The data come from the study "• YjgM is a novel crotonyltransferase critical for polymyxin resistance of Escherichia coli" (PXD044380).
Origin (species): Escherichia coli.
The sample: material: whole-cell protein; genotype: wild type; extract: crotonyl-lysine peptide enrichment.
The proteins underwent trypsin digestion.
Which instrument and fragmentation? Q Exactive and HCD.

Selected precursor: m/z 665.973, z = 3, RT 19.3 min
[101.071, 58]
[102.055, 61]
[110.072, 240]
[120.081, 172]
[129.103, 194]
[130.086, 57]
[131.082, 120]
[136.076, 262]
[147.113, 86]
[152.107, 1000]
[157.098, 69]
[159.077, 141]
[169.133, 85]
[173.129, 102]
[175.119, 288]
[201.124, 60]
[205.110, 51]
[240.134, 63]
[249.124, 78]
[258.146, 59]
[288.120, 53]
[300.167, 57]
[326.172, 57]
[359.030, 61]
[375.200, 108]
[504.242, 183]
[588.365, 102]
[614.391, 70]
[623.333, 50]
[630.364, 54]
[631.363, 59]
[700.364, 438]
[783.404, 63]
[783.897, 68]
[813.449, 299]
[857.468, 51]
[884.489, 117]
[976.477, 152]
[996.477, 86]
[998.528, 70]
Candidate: SAEC[+57.0215]TTAYNNALK[+68.0262]EAER
Estimated probability: 0.99
Explained intensity: 39%
Bonds covered: 9 of 16
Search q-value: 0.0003
From protein: UPF0441 protein YgiB (ygiB, Q8XBP4)
Marked peaks: 175.119 -> y1, 375.200 -> y3, 504.242 -> y4, 700.364 -> y5, 813.449 -> y6, 884.489 -> y7, 998.528 -> y8, 159.077 -> b2, 288.120 -> b3, 131.082 -> a2, 102.055 -> E immonium, 136.076 -> Y immonium